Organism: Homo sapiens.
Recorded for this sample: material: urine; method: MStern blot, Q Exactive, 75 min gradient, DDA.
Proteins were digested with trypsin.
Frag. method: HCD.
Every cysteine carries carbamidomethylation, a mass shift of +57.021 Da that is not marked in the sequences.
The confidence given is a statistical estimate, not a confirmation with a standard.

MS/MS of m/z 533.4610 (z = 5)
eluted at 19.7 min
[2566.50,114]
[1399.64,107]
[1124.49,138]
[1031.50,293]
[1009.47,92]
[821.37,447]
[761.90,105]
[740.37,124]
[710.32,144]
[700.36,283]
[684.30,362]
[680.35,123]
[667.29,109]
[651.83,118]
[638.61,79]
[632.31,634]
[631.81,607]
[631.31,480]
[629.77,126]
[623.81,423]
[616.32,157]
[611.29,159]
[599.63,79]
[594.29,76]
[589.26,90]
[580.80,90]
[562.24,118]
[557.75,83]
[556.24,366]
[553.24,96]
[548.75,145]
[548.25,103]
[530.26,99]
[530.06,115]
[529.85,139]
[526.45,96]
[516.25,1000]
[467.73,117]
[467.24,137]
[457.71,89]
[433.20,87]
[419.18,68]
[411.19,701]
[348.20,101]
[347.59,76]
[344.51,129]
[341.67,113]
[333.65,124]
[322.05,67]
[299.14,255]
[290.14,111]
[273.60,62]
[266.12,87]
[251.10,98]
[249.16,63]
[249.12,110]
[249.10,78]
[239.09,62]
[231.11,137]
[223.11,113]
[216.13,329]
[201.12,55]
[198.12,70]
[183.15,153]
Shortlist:
  EFKEGHSYYYISKPIHQHEDR (confidence 0.99)
Chemical formula: C121H171N33O36
Calculated monoisotopic mass: 2662.2564 Da
Precursor error: +4.6 ppm
Protein match: Ephrin-A1 (EFNA1, P20827)
Taxon: Homo sapiens
Precursor neutral mass: 2662.269 Da
Identified fragments: {"internal SK-H2O": 198.12, "internal IS": 201.12, "internal SK": 216.13, "internal SY-CO": 223.11, "a2": 249.12, "internal SY": 251.10, "internal HQ": 266.12, "y2": 290.14, "y5-H2O++": 333.65, "y8+++": 344.51, "internal PIH": 348.20, "y6++": 411.19, "y3": 419.18, "y7++": 467.73, "y8++": 516.25, "precursor-H2O^5": 529.85, "precursor-NH3^5": 530.06, "precursor-NH3^5 isotope": 530.26, "y4": 556.24, "b9-H2O++": 562.24, "y10++": 623.81, "y11++": 680.35, "y5": 684.30, "b6-H2O": 710.32, "y12++": 761.90, "y6": 821.37, "y8": 1031.50, "b11-H2O": 1399.64}